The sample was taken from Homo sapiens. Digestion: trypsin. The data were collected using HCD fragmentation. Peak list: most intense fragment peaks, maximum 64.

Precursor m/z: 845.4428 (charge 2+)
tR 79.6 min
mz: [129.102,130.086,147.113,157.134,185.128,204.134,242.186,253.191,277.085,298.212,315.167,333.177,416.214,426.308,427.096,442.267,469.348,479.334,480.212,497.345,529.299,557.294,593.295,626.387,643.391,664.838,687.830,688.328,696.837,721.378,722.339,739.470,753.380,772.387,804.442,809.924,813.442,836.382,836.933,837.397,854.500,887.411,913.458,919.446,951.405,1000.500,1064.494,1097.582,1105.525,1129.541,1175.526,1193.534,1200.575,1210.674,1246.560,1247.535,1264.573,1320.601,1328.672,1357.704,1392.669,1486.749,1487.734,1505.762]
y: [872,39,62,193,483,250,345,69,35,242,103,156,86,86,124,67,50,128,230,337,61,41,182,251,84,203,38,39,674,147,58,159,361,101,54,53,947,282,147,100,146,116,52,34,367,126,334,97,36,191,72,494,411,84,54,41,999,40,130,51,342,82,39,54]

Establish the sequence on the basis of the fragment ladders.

Precursor m/z 845.4428 at 2+ works out to 1688.871 Da neutral mass.

The y-ion series, read from the C-terminus, with a start of 19.018 (water plus a proton):
y1 147.113: +128.095 = K
y2 204.134: +57.021 = G
y3 333.177: +129.043 = E
y4 480.212: +147.035 = M(+15.99)
y5 593.295: +113.083 = L/I
y6 722.339: +129.044 = E
y7 836.382: +114.043 = N
y8 951.405: +115.023 = D
y9 1064.494: +113.089 = L/I
y10 1193.534: +129.040 = E
y11 1264.573: +71.039 = A
y12 1392.669: +128.096 = K
y13 1505.762: +113.093 = L/I
From the last y ion to the intact peptide (MH+): 184.12 = a gap that could be A + L/I

b series, read from the N-terminus, starting from a proton (1.007):
b2 185.128: +184.121 = a gap that could be A + L/I
b3 298.212: +113.084 = L/I
b4 426.308: +128.096 = K
b5 497.345: +71.037 = A
b6 626.387: +129.042 = E
b7 739.470: +113.083 = L/I
b8 854.500: +115.030 = D
b10 1097.582: +243.082 = a gap that could be D + Q, or E + N, or G + W
b11 1210.674: +113.092 = L/I
b12 1357.704: +147.030 = M(+15.99)
b13 1486.749: +129.045 = E
End of the b ladder to MH+ - H2O: 185.12 = a gap that could be G + K

Sequence with mass gaps: <gap 184.121>LKAELDNELM[Oxidation]EGK. L stands for leucine or isoleucine, which have the same mass.

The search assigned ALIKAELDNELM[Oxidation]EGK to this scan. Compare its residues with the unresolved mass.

184.121 Da is AL, whose residues add up to 184.121.
The peptide's calculated mass is 1688.865 Da.

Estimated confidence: very high, 99%
Assigned peaks: y1-H2O = 129.10, y1-NH3 = 130.09, y1 = 147.11, a2 = 157.13, b2 = 185.13, y2 = 204.13, internal IK = 242.19, internal M[Oxidation]E = 277.09, b3 = 298.21, y3-H2O = 315.17, y3 = 333.18, y4-CH4SO = 416.21, b4 = 426.31, internal IKAE = 442.27, a5 = 469.35, b5-H2O = 479.33, y4 = 480.21, b5 = 497.35, y5-CH4SO = 529.30, y5 = 593.30, b6 = 626.39, y12-CH4SO++ = 664.84, y12-H2O++ = 687.83, y12-NH3++ = 688.33, y12++ = 696.84, y13-CH4SO++ = 721.38, y6 = 722.34, b7 = 739.47, y13++ = 753.38, b14++ = 772.39, y14++ = 809.92, precursor-CH4SO++ = 813.44, y7 = 836.38, precursor-NH3++ = 836.93, b8 = 854.50, y8-CH4SO = 887.41, y8 = 951.41, y9-CH4SO = 1000.50, y9 = 1064.49, b10 = 1097.58, y10-CH4SO = 1129.54, y10-H2O = 1175.53, y10 = 1193.53, y11-CH4SO = 1200.58, b11 = 1210.67, y11-H2O = 1246.56, y11 = 1264.57, y12-CH4SO = 1328.67, b12 = 1357.70, y12 = 1392.67, b13 = 1486.75, y13-H2O = 1487.73, y13 = 1505.76